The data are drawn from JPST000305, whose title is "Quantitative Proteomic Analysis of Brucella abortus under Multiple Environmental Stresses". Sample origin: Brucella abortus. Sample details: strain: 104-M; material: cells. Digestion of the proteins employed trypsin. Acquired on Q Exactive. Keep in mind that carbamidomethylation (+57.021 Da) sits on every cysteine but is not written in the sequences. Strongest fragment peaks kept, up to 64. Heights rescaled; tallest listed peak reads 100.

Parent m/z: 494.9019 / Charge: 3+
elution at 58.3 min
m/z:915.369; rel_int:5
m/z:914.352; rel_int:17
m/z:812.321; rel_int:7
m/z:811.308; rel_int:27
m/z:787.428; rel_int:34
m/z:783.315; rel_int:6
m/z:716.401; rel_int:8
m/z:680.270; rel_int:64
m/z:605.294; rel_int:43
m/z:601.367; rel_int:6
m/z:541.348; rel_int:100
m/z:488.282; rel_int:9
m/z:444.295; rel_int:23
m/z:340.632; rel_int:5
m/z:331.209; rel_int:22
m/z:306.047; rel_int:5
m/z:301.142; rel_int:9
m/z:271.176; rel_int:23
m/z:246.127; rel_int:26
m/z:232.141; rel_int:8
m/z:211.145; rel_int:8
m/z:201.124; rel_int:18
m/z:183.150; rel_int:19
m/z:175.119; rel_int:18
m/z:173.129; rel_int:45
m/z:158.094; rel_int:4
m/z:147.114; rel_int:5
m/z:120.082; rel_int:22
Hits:
- CIATPDMMPLVGR + a sodium ion in place of a proton (+21.982 Da) (site open) (probable, 90%)
Source protein: Large ribosomal subunit protein uL1 (rplA, Q57CP5)
Matched peaks: y5 541.348, b6 680.270, y11^2 605.294, b7 811.308, a2 246.127, y5^2 271.176, y4 444.295, y3 331.209, int PL-28 183.150, y1 175.119, y2 232.141, int PL 211.145, a7 783.315, y1-17 158.094